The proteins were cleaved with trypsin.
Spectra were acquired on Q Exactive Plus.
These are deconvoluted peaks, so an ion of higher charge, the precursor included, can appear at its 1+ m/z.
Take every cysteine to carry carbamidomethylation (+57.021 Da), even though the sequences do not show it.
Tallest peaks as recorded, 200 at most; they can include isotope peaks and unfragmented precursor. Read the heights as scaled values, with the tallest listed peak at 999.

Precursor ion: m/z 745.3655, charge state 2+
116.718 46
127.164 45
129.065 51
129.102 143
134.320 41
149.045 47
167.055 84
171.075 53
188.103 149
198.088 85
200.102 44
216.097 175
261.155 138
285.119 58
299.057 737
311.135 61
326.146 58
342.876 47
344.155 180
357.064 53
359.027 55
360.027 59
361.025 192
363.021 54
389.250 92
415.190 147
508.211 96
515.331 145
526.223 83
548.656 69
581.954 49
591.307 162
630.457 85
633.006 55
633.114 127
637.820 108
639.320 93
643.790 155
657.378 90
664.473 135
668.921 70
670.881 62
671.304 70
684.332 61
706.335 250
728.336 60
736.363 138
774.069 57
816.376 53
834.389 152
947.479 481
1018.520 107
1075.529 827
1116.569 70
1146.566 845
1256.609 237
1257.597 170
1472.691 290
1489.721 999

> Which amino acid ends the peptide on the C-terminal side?
K = lysine.

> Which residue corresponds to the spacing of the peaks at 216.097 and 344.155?
Gap of 128.058 observed, consistent with residue mass 128.059 for glutamine (Q).

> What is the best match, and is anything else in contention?
  NTQAGALQDSDKNK (very strong, 99%)

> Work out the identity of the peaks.
internal AG (129.065), y(1)-H2O+ (129.102), a(2)+ (188.103), b(2)-H2O+ (198.088), internal QA (200.102), b(2)+ (216.097), y(2)+ (261.155), b(3)-H2O+ (326.146), b(3)+ (344.155), y(3)+ (389.250), b(4)+ (415.190), b(6)-NH3+ (526.223), y(5)+ (591.307), y(12)++ (637.820), y(6)+ (706.335), p-H2O++ (736.363), y(7)-H2O+ (816.376), y(7)+ (834.389), y(8)+ (947.479), y(9)+ (1018.520), y(10)+ (1075.529), y(11)+ (1146.566), y(12)-H2O+ (1256.609), y(12)-NH3+ (1257.597), p+ (1489.721)

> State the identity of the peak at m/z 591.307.
The identity of the m/z 591.307 peak is y(5)+: the last 5 residues (SDKNK), charge 1+.

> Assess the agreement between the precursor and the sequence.
Calculation gives m/z 745.3657, hence an error of -0.3 ppm.

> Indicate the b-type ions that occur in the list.
b2, b3 and b4.